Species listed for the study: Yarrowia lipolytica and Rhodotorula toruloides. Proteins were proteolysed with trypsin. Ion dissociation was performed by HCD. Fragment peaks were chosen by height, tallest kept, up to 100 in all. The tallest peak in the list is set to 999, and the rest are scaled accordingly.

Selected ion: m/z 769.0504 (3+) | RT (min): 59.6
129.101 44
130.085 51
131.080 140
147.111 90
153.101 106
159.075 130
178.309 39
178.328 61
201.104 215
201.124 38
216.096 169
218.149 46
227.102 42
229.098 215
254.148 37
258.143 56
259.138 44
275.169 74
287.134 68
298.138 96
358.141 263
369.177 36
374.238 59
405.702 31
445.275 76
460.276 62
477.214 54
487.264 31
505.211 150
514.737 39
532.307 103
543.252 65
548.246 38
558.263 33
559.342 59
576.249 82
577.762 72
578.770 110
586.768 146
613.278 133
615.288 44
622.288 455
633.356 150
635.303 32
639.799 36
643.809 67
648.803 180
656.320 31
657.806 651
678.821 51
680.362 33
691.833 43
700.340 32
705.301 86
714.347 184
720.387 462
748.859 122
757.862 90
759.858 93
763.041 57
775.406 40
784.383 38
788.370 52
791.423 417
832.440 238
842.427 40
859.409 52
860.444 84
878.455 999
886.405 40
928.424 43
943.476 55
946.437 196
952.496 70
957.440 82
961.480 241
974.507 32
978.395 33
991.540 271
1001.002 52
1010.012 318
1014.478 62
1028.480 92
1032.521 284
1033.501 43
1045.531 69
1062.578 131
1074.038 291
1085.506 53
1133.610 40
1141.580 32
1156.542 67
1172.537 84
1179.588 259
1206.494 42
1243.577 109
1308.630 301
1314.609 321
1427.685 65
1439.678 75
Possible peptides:
1. SAGAN(+0.98)GRPFSPEAALSASTSAVQK, probability 99%
Elemental formula: C97H157N29O36
Bonds covered: 19 of 23
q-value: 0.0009
Observed mass: 2304.129 Da
Ion assignments:
  129.101 y1-H2O
  130.085 y1-NH3
  131.080 a2
  147.111 y1
  159.075 b2
  201.124 internal LS
  216.096 b3
  227.102 internal PE
  258.143 y2-NH3
  259.138 a4
  275.169 y2
  287.134 b4
  298.138 internal PEA
  369.177 internal PEAA
  374.238 y3
  445.275 y4
  487.264 y10-H2O²⁺
  532.307 y5
  577.762 b12-H2O²⁺
  586.768 b12²⁺
  613.278 b13-H2O²⁺
  615.288 b7
  622.288 b13²⁺
  633.356 y6
  648.803 b14-H2O²⁺
  657.806 b14²⁺
  680.362 y14²⁺
  714.347 b15²⁺
  720.387 y7
  748.859 b16-H2O²⁺
  757.862 b16²⁺
  763.041 p-H2O³⁺
  784.383 b17-H2O²⁺
  791.423 y8
  859.409 b9
  860.444 y9-H2O
  878.455 y9
  928.424 b10-H2O
  946.437 b10
  952.496 y19²⁺
  957.440 b21-H2O²⁺
  974.507 y10-NH3
  991.540 y10
  1001.002 y20-H2O²⁺
  1010.012 y20²⁺
  1045.531 y21²⁺
  1062.578 y11
  1074.038 y22²⁺
  1133.610 y12
  1172.537 b12
  1243.577 b13
  1314.609 b14
  1427.685 b15